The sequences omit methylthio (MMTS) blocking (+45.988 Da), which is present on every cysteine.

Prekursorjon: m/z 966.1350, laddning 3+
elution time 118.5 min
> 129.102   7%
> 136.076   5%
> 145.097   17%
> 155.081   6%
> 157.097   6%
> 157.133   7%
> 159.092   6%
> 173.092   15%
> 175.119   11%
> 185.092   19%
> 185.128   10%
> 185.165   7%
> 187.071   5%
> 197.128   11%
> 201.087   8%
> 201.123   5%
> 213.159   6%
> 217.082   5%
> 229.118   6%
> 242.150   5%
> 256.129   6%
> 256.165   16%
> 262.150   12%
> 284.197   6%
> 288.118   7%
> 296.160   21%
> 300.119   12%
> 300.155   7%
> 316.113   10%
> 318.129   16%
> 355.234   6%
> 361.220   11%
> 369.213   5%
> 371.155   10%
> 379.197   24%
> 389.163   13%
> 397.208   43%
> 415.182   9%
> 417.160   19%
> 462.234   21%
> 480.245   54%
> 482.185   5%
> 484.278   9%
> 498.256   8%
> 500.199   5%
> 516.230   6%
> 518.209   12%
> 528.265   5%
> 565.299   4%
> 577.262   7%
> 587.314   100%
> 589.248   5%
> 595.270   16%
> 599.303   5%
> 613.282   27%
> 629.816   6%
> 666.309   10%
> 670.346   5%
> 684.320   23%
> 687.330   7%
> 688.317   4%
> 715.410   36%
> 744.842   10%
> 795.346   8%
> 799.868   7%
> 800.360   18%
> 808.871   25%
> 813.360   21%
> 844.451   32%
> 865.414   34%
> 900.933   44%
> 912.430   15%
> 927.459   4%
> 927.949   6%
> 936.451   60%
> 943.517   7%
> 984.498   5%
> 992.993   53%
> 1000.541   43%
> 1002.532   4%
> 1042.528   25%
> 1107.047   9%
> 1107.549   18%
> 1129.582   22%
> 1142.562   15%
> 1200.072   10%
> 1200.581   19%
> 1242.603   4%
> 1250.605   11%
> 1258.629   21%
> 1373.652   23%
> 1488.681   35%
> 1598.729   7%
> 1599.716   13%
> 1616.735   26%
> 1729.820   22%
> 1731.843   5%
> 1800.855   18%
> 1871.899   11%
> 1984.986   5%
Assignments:
internal GV-28 129.102
internal AT-28 145.097
internal AT-18 155.081
internal GV 157.097
internal IA-28 157.133
internal AT 173.092
y1 175.119
internal IA 185.128
internal VL-28 185.165
internal DA 187.071
a2 197.128
internal AE 201.087
internal EV-28 201.123
internal VL 213.159
internal TD 217.082
internal EV 229.118
internal LQ 242.150
internal LAA 256.165
y2 262.150
internal VLA 284.197
internal TDA 288.118
b3 296.160
internal TTD-18 300.119
internal AEV 300.155
internal DAE 316.113
internal TTD 318.129
internal VLAA 355.234
y3 361.220
a4 369.213
b4-18 379.197
internal ATTD 389.163
b4 397.208
internal DAEV 415.182
internal TDAE 417.160
b5-18 480.245
b5 498.256
y10^2+ 565.299
y5 587.314
b6-18 595.270
b6 613.282
y11^2+ 629.816
b7-18 666.309
b7 684.320
y12^2+ 687.330
y6 715.410
y13^2+ 744.842
b8-18 795.346
y14-18^2+ 799.868
y14-17^2+ 800.360
y14^2+ 808.871
b8 813.360
y7 844.451
y15^2+ 865.414
y16^2+ 900.933
b9 912.430
y17^2+ 936.451
y8 943.517
y18^2+ 992.993
y9 1000.541
y19^2+ 1042.528
y20^2+ 1107.047
y20^2+ isotope 1107.549
y10 1129.582
y21^2+ 1142.562
y22^2+ 1200.072
y22^2+ isotope 1200.581
y23^2+ 1250.605
y11 1258.629
y12 1373.652
y13 1488.681
y14-18 1598.729
y14-17 1599.716
y14 1616.735
y15 1729.820
y16 1800.855
y17 1871.899
y18 1984.986
First choice: [-17.0265]-QIATTDAEVLAALQDDEEGVEKPEVSR
Estimated confidence: very high, 99%
PTMs: cyclisation to pyroglutamate on the N-terminus | Formula: C122H198N32O49 | Calculated mass: 2895.3985 Da | Matched intensity: 89% | Cleavages seen: 23 of 26 | Residues whose order the peaks leave open: Q1-A3, P23-E24

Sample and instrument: Species sampled: Marchantia polymorpha. Proteolytic enzyme: trypsin. Recorded with HCD fragmentation (instrument: Orbitrap Exploris 480).